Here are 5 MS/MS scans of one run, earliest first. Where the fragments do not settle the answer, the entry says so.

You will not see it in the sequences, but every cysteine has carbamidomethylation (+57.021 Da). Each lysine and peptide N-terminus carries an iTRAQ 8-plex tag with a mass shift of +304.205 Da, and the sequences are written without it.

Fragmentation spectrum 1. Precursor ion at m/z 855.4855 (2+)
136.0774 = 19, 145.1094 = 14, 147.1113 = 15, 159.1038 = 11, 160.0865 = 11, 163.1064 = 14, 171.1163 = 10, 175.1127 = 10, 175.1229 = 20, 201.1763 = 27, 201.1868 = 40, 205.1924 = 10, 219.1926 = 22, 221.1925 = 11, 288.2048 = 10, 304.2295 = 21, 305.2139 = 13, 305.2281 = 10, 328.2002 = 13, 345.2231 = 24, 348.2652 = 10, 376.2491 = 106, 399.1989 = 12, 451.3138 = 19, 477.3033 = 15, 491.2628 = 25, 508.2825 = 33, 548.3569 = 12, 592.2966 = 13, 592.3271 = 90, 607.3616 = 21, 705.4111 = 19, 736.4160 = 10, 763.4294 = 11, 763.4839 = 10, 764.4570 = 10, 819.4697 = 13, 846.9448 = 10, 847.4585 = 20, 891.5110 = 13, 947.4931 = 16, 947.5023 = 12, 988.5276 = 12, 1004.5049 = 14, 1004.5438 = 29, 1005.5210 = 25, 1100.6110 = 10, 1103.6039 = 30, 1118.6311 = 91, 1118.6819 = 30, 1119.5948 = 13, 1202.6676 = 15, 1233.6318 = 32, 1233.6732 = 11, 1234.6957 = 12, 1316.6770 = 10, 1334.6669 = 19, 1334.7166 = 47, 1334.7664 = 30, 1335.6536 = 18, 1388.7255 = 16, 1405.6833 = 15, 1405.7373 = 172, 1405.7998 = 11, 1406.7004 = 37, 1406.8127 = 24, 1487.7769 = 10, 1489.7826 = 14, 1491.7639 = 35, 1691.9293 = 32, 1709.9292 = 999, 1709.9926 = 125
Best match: ATDLNQGVVYGLR
Conf.: secure
Formula: C68[13C]7H124N21[15N]O23 | Residues the ladder does not order: L12-R13
Identified fragments: 136.0774 is immonium Y, 288.2048 is y2, 305.2139 is whole tag, 328.2002 is y3-NH3, 345.2231 is y3, 376.2491 is b1, 399.1989 is internal NQGV, 477.3033 is b2, 491.2628 is y4-NH3, 508.2825 is y4, 592.3271 is b3, 607.3616 is y5, 705.4111 is b4, 891.5110 is y8, 947.5023 is b6, 988.5276 is y9-NH3, 1004.5438 is b7, 1103.6039 is b8, 1118.6311 is y10, 1202.6676 is b9, 1233.6732 is y11, 1316.6770 is y12-H2O, 1334.7166 is y12, 1405.7373 is b11-NH3

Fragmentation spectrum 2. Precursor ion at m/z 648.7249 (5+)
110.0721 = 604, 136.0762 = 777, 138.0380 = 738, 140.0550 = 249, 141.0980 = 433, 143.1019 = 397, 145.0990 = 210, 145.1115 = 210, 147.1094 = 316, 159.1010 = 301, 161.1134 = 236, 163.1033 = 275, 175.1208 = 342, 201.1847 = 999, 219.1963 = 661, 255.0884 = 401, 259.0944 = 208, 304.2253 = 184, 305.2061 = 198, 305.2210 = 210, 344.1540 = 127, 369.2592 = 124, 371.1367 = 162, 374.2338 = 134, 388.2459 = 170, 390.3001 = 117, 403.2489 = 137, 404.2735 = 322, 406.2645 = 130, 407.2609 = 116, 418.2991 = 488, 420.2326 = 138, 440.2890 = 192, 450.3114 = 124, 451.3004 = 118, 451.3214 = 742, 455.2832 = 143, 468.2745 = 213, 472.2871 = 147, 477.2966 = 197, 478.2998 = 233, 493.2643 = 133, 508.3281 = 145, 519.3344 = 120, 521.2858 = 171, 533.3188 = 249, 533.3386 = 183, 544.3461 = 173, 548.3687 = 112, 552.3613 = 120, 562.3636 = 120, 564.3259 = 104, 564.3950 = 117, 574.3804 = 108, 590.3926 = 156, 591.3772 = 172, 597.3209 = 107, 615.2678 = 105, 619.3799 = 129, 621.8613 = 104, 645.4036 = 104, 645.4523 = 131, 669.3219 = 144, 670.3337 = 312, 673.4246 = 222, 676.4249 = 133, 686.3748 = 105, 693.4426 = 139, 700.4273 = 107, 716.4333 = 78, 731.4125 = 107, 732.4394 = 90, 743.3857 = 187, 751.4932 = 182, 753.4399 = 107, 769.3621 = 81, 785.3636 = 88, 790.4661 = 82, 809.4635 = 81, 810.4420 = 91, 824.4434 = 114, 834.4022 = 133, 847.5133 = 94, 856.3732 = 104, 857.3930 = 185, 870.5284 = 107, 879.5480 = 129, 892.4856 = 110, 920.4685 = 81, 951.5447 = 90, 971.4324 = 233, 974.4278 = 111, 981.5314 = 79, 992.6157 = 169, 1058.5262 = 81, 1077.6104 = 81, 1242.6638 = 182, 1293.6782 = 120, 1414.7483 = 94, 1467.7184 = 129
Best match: KGDFADENNATTESDIEETLK
Conf.: probable
Formula: C117[13C]21H223N34[15N]3O51 | Residues the ladder does not order: G2-D3, F4-A5, N9-T19
Identified fragments: 369.2592 is b1++, 451.3214 is y1, 455.2832 is b3++, 564.3259 is b5++, 564.3950 is y2, 621.8613 is b6++, 686.3748 is b7++, 743.3857 is b8++

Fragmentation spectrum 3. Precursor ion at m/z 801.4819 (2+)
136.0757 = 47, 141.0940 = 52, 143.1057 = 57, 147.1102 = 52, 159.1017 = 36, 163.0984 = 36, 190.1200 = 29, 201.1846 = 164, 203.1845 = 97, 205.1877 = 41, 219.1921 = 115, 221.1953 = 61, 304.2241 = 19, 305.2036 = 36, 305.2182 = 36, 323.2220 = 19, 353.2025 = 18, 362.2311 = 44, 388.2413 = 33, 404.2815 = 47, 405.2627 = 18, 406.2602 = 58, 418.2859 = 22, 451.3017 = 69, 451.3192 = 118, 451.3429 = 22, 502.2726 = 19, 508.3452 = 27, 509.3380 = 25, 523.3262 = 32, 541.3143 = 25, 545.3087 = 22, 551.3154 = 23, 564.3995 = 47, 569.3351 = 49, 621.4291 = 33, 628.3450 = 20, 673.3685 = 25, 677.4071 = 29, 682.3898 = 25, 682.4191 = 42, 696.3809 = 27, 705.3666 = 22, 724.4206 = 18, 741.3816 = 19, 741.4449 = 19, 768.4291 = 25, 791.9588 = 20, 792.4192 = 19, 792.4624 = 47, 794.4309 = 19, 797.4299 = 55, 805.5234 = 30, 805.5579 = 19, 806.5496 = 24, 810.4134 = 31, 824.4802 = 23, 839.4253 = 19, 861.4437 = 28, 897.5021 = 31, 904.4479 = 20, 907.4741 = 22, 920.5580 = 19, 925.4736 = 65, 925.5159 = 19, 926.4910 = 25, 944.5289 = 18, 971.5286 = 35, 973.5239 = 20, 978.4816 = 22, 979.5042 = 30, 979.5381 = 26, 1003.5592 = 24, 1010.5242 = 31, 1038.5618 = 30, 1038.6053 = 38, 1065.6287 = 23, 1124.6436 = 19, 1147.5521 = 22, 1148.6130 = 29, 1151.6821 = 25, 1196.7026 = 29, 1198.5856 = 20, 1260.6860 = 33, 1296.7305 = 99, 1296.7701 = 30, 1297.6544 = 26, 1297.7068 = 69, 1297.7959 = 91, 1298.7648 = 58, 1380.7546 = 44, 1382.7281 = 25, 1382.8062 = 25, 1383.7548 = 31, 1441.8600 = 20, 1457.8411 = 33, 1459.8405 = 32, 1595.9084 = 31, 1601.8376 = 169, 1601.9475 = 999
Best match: TYLDGALLK
Conf.: probable
Formula: C60[13C]14H124N16[15N]2O20 | Residues the ladder does not order: Y2-L3, G5-L7
Identified fragments: 136.0757 is immonium Y, 406.2602 is b1, 451.3192 is y1, 551.3154 is b2-H2O, 564.3995 is y2, 682.4191 is b3, 797.4299 is b4, 805.5579 is y5, 907.4741 is b6-H2O, 920.5580 is y6, 1038.5618 is b7, 1151.6821 is b8, 1196.7026 is y8

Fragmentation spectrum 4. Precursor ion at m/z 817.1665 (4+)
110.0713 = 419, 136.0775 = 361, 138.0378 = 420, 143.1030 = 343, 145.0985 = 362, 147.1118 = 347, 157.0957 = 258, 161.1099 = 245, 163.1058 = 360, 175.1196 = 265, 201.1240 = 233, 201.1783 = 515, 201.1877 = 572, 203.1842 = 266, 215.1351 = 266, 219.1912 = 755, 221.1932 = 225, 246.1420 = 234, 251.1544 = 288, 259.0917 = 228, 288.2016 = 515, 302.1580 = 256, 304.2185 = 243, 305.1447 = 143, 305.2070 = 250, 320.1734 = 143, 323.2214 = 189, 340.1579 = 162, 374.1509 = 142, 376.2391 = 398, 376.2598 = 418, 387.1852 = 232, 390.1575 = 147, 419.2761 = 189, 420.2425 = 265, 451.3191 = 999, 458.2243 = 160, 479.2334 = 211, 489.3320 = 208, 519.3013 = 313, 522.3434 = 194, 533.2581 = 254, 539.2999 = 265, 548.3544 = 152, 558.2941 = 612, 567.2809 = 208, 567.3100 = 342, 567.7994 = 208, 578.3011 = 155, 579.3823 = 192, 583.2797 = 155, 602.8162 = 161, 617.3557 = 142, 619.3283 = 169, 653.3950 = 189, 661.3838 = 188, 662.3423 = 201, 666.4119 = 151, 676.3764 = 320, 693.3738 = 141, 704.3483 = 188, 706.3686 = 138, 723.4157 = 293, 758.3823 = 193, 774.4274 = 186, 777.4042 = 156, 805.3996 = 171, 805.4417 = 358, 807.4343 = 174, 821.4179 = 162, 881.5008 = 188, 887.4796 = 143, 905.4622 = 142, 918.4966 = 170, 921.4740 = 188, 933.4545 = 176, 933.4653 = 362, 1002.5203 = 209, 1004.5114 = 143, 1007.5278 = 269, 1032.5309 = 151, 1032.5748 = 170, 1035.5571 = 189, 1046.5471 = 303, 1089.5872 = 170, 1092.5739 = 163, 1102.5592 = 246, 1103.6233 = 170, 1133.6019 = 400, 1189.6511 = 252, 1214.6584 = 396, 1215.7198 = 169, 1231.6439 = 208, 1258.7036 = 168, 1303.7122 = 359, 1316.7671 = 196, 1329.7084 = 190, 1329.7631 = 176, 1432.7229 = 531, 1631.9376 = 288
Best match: AYHEQLSVAEITNSAFEPSSM[+15.9949]MAK
Conf.: favoured
Alternative assignments: AYHEQLSVSEITNSAFEPSSMMAK (outside chance)
Another sequence also explains some of the peaks.
Identified fragments (best match): 110.0713 is immonium H, 136.0775 is immonium Y, 387.1852 is internal SVAE, 451.3191 is y1, 458.2243 is internal EQLS, 479.2334 is y6-NH3++, 558.2941 is b7-H2O++, 653.3950 is y3, 676.3764 is b3, 805.3996 is b4, 887.4796 is y5, 933.4653 is b5, 1046.5471 is b6, 1133.6019 is b7, 1214.6584 is b8-H2O, 1303.7122 is b9, 1432.7229 is b10

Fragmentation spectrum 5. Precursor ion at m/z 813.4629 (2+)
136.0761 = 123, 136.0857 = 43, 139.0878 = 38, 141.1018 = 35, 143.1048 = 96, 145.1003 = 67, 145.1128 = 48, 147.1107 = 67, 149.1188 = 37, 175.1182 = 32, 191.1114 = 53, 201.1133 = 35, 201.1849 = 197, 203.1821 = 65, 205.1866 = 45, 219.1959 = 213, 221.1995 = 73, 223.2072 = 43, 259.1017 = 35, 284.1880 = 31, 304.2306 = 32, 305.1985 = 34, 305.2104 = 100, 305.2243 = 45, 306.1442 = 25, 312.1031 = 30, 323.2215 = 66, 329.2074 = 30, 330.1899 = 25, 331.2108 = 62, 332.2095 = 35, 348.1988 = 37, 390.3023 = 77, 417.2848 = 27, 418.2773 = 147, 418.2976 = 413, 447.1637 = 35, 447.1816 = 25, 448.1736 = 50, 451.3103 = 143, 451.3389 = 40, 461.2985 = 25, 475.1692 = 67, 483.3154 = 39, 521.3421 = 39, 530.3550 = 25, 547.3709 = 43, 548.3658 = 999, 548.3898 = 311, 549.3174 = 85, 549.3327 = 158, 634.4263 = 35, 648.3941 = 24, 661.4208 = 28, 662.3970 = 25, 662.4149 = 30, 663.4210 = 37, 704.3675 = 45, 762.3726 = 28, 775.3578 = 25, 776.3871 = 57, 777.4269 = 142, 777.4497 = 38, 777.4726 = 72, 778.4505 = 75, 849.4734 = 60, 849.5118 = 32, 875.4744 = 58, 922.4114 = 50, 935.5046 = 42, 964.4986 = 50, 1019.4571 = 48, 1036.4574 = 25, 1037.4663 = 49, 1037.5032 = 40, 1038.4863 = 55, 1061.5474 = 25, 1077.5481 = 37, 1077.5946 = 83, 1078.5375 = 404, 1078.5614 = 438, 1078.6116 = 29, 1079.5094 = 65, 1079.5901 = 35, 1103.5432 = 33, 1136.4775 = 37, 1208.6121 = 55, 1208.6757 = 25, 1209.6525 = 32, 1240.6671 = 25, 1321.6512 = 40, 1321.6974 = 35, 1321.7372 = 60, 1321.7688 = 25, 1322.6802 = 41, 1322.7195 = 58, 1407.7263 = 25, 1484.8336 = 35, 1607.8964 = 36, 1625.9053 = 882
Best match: IMLDWDPK
Conf.: secure
Formula: C61[13C]14H120N16[15N]2O19S | Residues the ladder does not order: W5-D6
Identified fragments: 305.2104 is whole tag, 390.3023 is a1, 418.2976 is b1, 451.3103 is y1, 521.3421 is a2, 530.3550 is y2-H2O, 548.3658 is y2, 549.3327 is b2, 634.4263 is a3, 662.4149 is b3, 777.4497 is b4, 849.4734 is y4, 964.4986 is y5, 1077.5946 is y6, 1078.5614 is b6, 1208.6121 is y7, 1625.9053 is parent

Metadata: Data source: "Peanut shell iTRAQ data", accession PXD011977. organism=Arachis hypogaea. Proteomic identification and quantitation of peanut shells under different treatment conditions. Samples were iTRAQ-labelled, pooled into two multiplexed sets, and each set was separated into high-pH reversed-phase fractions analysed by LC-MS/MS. iTRAQ-labelled peptides pooled, fractionated by high-pH (pH 9.8) reversed-phase HPLC on a Prominence system, fractions analysed on a TripleTOF 5600. Experimental condition: run type: fraction series; material: shell; extract: high-pH reversed-phase peptide fraction; itraq channels: mixed treatment conditions. Proteolysis: trypsin. MS/MS acquired on TripleTOF 5600.